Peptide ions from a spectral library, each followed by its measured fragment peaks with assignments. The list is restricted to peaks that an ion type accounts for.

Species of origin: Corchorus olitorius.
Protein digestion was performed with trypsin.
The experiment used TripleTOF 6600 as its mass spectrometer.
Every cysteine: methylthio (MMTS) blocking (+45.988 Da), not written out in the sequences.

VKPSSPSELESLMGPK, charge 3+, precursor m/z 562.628
129.105 999 y1-H2O
228.166 214 b2
244.171 500 y2
272.123 285 internal PSS
283.177 286 y3-H2O
301.187 503 y3
432.220 428 y4
502.242 290 y9^2
619.303 285 b12-NH3^2
632.364 252 y6
743.384 285 y7-H2O
761.401 432 y7
812.422 143 b8
Estimated confidence: secure, 99%

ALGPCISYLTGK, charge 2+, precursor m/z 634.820
129.102 254 y1-H2O
136.076 201 imm Y
147.113 251 y1
157.131 999 a2
204.135 336 y2
304.074 351 internal GPC
305.184 559 y3
418.256 351 y4
505.252 103 y9-H2O^2
668.356 560 y6
781.446 238 y7
930.430 501 y8
Estimated confidence: secure, 99%

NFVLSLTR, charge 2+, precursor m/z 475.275
120.079 620 imm F
158.091 10 y1-NH3
175.118 54 y1
201.122 11 internal LS
234.120 999 a2
259.142 25 y2-NH3
262.115 126 b2
361.186 13 b3
389.246 13 y3
589.365 730 y5
688.433 468 y6
Estimated confidence: secure, 99%

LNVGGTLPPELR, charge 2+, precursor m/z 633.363
158.090 95 y1-NH3
175.119 315 y1
211.102 166 b2-NH3
228.136 753 b2
288.207 286 y2
310.178 95 b3-NH3
324.159 142 internal PPE
327.200 119 b3
497.278 118 y4-NH3
514.288 191 y4
594.326 312 y5-NH3
611.348 945 y5
724.441 120 y6
825.482 142 y7
882.492 144 y8
939.526 999 y9
1038.603 213 y10
Estimated confidence: secure, 99%